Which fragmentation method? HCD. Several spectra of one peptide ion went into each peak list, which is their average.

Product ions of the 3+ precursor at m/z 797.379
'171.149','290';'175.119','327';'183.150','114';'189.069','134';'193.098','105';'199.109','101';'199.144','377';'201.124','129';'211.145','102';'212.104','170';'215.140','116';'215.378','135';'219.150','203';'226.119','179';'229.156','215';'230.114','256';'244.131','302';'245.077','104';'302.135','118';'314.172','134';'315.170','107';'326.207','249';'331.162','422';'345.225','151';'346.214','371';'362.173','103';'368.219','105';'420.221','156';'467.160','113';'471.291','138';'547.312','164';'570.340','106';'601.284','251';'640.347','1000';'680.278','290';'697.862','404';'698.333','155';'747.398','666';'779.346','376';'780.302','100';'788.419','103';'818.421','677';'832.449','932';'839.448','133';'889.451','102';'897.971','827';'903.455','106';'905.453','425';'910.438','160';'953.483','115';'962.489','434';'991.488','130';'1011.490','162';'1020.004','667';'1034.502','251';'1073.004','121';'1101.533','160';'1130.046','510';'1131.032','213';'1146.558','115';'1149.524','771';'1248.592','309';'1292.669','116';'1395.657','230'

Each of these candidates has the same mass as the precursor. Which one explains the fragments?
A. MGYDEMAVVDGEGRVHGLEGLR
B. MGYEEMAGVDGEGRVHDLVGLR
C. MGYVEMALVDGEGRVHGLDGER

Answer: A (MGYDEMAVVDGEGRVHGLEGLR). Looking at matched b and y ions, we get 14 for A, 6 for B and 5 for C.

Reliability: near certain
Identified fragments: 171.149 (int VV-CO), 175.119 (y1), 189.069 (b2), 199.144 (int VV), 245.077 (int DE), 314.172 (int VVD), 345.225 (y3), 467.160 (b4), 547.312 (y10++), 640.347 (y12++), 697.862 (y13++), 747.398 (y14++), 788.419 (y15-NH3++), 832.449 (y16++), 889.451 (y17-NH3++), 897.971 (y17++), 953.483 (y18-H2O++), 962.489 (y18++), 1011.490 (y19-NH3++), 1020.004 (y19++), 1101.533 (y20++), 1130.046 (y21++)